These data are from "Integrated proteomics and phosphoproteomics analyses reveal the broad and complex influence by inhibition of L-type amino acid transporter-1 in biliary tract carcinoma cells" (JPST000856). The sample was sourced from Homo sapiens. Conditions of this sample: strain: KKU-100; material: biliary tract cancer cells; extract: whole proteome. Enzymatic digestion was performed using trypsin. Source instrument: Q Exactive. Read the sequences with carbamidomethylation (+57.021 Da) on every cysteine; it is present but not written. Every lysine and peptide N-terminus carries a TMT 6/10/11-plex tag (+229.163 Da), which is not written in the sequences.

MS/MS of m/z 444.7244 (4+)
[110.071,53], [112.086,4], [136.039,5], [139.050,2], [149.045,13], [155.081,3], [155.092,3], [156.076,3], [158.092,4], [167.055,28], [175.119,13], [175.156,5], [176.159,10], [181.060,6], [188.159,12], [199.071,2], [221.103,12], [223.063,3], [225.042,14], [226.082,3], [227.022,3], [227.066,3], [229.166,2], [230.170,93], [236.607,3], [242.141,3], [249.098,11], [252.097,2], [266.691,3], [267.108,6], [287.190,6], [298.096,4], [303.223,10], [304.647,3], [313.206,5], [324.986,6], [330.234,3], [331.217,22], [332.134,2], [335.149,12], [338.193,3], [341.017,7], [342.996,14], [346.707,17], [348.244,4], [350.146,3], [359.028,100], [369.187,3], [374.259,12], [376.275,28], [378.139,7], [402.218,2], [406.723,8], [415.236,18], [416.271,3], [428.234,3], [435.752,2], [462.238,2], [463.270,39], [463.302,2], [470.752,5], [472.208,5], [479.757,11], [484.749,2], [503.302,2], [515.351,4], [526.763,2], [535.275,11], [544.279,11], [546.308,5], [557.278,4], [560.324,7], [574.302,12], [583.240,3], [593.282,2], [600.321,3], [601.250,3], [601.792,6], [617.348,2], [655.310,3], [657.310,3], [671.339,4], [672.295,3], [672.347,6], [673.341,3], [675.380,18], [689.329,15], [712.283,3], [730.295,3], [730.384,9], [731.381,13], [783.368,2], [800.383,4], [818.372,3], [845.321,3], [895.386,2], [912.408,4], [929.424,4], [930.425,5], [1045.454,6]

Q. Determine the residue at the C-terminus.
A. Residue: lysine (K).

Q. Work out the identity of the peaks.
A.
m/z 110.07: Imm-H
m/z 112.09: Imm-R-NH3
m/z 230.17: tag ion
m/z 266.69: y2^2
m/z 303.22: a1
m/z 331.22: b1
m/z 338.19: y3-NH3^2
m/z 346.71: y3^2
m/z 376.28: y1
m/z 406.72: y4-NH3^2
m/z 415.24: y4^2
m/z 428.23: b2-H2O
m/z 470.75: y5-H2O^2
m/z 479.76: y5^2
m/z 515.35: y2-NH3
m/z 535.28: y6-H2O^2
m/z 544.28: y6^2
m/z 546.31: a3
m/z 557.28: b3-NH3
m/z 574.30: b3
m/z 583.24: internal EHCR
m/z 593.28: y7-NH3^2
m/z 601.79: y7^2
m/z 657.31: y8-NH3^2
m/z 675.38: y3-NH3
m/z 689.33: b4
m/z 818.37: b5

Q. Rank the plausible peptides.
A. TDQDEEHCRK
Probability correct: 99%
Lower-ranked matches: none

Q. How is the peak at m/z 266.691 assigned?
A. The annotation at m/z 266.691 is y2^2, which stands for the last 2 residues (RK), charge 2+.

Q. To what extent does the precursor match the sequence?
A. With a calculated m/z of 444.7241, the error comes to +0.6 ppm.